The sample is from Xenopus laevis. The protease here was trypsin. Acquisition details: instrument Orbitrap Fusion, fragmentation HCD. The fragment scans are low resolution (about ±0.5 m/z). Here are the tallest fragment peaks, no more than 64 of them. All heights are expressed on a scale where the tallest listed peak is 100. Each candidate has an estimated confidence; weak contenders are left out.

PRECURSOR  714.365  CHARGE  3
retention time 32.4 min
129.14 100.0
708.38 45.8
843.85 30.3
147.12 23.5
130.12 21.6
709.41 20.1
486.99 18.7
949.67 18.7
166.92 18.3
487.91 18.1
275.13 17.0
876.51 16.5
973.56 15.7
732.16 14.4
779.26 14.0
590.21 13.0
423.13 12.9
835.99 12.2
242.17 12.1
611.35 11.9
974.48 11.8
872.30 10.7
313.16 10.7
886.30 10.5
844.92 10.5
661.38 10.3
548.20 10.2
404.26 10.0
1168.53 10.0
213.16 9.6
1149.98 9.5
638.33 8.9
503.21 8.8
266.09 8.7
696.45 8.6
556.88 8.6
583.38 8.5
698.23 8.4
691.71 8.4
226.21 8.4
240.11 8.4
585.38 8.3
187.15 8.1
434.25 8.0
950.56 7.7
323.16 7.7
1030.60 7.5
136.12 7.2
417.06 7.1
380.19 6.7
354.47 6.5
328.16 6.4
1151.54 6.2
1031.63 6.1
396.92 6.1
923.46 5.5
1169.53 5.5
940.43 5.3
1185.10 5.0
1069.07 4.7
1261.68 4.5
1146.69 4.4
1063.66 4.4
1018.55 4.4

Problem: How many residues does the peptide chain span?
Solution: A total of 22 residues.

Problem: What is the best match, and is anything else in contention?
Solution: APNYGTQPGPQGPPAPPPAAQK
Posterior probability: 99%

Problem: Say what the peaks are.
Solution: y1-18 (129.14) | imm Y (136.12) | y1 (147.12) | b3-17 (266.09) | y2 (275.13) | y3-18 (328.16) | b5 (503.21) | y6 (611.35) | y7 (708.38) | y7+i (709.41) | b7 (732.16) | y9 (876.51) | b9 (886.30) | y10 (973.56) | y10+i (974.48) | y11 (1030.60) | y11+i (1031.63) | b12-17 (1151.54) | b12 (1168.53) | b12+i (1169.53)

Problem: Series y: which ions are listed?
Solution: y1, y2, y6, y7, y9, y10 and y11.

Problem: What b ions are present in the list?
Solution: b5, b7, b9 and b12.

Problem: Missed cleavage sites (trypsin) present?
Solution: No missed cleavages.